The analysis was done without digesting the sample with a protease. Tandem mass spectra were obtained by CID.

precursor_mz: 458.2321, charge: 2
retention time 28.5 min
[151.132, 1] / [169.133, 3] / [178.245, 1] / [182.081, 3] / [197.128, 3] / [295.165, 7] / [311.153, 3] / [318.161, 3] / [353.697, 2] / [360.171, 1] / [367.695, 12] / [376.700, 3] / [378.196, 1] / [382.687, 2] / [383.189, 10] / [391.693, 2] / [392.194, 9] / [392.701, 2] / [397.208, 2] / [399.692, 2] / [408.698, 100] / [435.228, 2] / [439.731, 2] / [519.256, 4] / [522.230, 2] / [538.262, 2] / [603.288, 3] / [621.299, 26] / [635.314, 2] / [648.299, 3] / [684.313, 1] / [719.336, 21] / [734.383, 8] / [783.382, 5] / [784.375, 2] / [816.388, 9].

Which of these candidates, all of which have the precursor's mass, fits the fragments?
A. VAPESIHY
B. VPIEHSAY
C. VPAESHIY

Which one? C, VPAESHIY.

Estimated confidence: 99%
Fragment matches:
- y1 +Y, 182.081
- y2 +I, 295.165
- y4 +SH, 519.256
- y5 +E, 648.299
- y6 +A, 719.336
- y6^2+, 360.171
- y7 +P, 816.388
- y7^2+, 408.698
- b2 +VP, 197.128
- b4 +AE, 397.208
- b6 +SH, 621.299
- b6^2+, 311.153
- b7 +I, 734.383
- b7^2+, 367.695
- y7-H2O^2+, 399.692
- b6-H2O, 603.288
- a2, 169.133
- internal-PAESH, 522.230
- internal-PAESHI, 635.314